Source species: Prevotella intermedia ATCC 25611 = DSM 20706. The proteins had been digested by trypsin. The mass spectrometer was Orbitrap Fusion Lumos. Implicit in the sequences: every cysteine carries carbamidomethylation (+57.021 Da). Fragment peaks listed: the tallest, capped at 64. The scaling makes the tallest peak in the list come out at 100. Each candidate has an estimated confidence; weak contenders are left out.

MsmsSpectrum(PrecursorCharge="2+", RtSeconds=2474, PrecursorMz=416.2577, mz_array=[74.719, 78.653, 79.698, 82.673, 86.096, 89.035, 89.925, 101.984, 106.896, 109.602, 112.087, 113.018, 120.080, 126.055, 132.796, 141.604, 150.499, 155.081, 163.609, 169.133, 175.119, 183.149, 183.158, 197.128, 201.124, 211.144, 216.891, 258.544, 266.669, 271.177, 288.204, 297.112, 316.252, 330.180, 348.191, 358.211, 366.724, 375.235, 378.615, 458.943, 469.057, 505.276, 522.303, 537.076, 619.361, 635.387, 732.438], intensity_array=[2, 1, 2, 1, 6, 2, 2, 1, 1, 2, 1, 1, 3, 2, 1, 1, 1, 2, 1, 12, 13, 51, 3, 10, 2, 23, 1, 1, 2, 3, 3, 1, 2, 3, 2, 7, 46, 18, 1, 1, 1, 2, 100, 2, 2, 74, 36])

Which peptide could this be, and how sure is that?
VPLFSLR
Certainty: very strong, 99%

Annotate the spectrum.
L/I immonium at 86.096; R-NH3 immonium at 112.087; F immonium at 120.080; a2 at 169.133; y1 at 175.119; int. PL-CO at 183.149; b2 at 197.128; int. SL at 201.124; int. PL at 211.144; y2-NH3 at 271.177; y2 at 288.204; int. LFS-H2O at 330.180; int. LFS at 348.191; y3-NH3 at 358.211; y6++ at 366.724; y3 at 375.235; y4-NH3 at 505.276; y4 at 522.303; y5 at 635.387; y6 at 732.438

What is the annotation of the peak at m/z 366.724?
m/z 366.724: y6++, the last 6 residues (PLFSLR), charge 2+.

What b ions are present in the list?
b2.